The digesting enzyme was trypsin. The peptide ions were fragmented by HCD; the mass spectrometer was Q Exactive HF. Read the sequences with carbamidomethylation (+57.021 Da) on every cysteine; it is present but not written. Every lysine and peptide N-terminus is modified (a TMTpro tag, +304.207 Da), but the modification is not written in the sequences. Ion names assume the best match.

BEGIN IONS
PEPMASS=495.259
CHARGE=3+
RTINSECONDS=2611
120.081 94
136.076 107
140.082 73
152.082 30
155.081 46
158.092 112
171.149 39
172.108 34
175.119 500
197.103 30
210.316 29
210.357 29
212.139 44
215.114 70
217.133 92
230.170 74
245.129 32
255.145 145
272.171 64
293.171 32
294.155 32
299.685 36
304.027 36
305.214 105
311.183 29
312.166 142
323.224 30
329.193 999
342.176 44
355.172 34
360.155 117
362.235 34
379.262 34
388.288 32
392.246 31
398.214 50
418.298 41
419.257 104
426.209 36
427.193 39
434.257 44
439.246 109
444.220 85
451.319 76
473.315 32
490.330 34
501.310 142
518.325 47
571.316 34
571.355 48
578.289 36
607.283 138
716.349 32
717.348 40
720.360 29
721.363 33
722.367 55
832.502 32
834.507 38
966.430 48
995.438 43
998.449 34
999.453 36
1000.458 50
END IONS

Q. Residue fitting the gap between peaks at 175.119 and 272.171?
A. That is a gap of 97.052, so it matches proline (P) (residue mass 97.053).

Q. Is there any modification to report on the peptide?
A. Yes, record deamidation on N7.

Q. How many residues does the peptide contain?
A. 10 residues long.

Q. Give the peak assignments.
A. 175.119 y1 +R, 272.171 y2 +P, 329.193 y3 +G, 444.220 y4 +N(deam), 607.283 y5 +Y, 966.430 y8 +PFD, 362.235 b1 +G, 439.246 b5^2, 578.289 b7^2 +YN(deam), 158.092 y1-17, 255.145 y2-17, 311.183 y3-18, 312.166 y3-17, 426.209 y4-18, 427.193 y4-17, 501.310 b2-17, 299.685 b3-17^2, 155.081 internal GP, 217.133 internal PF-28, 245.129 internal PF, 360.155 internal PFD, 120.081 immonium F, 136.076 immonium Y, 305.214 cleaved tag

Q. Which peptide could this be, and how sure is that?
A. {"GRPFDYN(deam)GPR": 0.99}

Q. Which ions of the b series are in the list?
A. b1, b5 and b7.

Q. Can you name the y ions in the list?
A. y1, y2, y3, y4, y5 and y8.

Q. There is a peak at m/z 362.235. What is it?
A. The peak at m/z 362.235 belongs to b1, i.e. the first residue (G), charge 1+.